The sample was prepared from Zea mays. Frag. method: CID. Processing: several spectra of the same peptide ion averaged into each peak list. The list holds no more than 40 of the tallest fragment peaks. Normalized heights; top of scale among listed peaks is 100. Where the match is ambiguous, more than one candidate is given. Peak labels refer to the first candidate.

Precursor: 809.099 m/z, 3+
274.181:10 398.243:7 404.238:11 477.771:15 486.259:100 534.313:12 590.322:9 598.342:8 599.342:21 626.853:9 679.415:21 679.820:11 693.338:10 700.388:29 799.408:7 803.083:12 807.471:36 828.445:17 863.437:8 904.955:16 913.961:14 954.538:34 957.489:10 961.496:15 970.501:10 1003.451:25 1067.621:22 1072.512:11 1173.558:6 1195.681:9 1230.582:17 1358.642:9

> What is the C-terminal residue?
That is arginine (R).

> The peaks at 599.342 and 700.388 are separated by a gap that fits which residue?
A difference of 101.046 is observed; it matches threonine (T), residue mass 101.048.

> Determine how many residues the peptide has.
The peptide is 22 residues long.

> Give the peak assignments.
{"274.181": "y2", "398.243": "b4", "404.238": "b8(2+)", "477.771": "b9(2+)", "486.259": "y4", "534.313": "b10(2+)", "598.342": "b11(2+)", "599.342": "y5", "626.853": "b12(2+)", "679.415": "b7", "679.820": "y12(2+)", "700.388": "y6", "799.408": "b15(2+)", "803.083": "precursor-H2O(3+)", "807.471": "b8", "828.445": "y7", "863.437": "b16(2+)", "904.955": "b17-H2O(2+)", "913.961": "b17(2+)", "954.538": "b9", "957.489": "y8", "961.496": "b18-H2O(2+)", "970.501": "b18(2+)", "1067.621": "b10", "1072.512": "y9", "1173.558": "y10", "1195.681": "b11", "1230.582": "y11", "1358.642": "y12"}

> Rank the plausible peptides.
AAVRPAIQFIQGTDEQTIPDVR, firm